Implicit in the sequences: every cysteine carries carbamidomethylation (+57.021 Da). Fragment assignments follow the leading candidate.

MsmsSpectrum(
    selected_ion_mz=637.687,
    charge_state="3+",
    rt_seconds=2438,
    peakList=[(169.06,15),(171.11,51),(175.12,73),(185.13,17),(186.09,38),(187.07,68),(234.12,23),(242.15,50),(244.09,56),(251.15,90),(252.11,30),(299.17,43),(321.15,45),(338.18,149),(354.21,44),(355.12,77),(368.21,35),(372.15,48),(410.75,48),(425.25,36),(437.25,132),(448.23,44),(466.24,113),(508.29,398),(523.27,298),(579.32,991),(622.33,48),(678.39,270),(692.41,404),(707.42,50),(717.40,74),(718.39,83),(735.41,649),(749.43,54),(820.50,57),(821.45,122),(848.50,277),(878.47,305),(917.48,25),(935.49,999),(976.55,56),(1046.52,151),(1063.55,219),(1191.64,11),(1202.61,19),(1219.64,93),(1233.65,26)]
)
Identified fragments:
  175.12 y1
  338.18 y2
  437.25 y3
  508.29 y4
  692.41 y6
  821.45 y7
  878.47 y8
  935.49 y9
  1063.55 y10
  1233.65 y12
  251.15 b2
  466.24 b4
  579.32 b5
  678.39 b6
  735.41 b7
  368.21 b7 2+
  848.50 b8
  976.55 b9
  1219.64 b12
  321.15 y2-NH3
  917.48 y9-H2O
  1046.52 y10-NH3
  523.27 y10-H2O 2+
  448.23 b4-H2O
  717.40 b7-H2O
  718.39 b7-NH3
  1202.61 b12-NH3
  707.42 a7
  820.50 a8
  1191.64 a12
  169.06 internal-GE-H2O
  171.11 internal-GI
  185.13 internal-IA
  186.09 internal-QG
  187.07 internal-GE
  242.15 internal-IQ
  244.09 internal-GGE
  252.11 internal-HN
  299.17 internal-GIQ
  372.15 internal-QGGE
Best candidate: IHNTLVGIQGGEIAAVYR
ID confidence: 99%
Modified residues: none; Formula: C85H139N25O25; Monoisotopic mass: 1910.0374 Da; Bonds covered: 14 of 17; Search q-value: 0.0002; From protein: Nitrilase/cyanide hydratase and apolipoprotein N-acyltransferase (MSMEG_3347, A0QXL6)

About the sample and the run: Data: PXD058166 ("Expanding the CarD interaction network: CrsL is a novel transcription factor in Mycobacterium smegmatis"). The sample material stems from Mycolicibacterium smegmatis. Anti-FLAG M2 resin immunoprecipitation from lysates, elution with 3x FLAG peptide, tryptic digestion; nanoLC on Acclaim PepMap100 50 cm column coupled to Orbitrap Fusion Lumos, label-free. Recorded for this sample: material: cells; genotype: wild type (untagged); time: stationary phase (24 h); medium: Middlebrook 7H9 with 0.2% glycerol and 0.05% Tween 80; extract: anti-FLAG immunoprecipitation eluate. Protease used: trypsin. Measured on Orbitrap Fusion Lumos (HCD).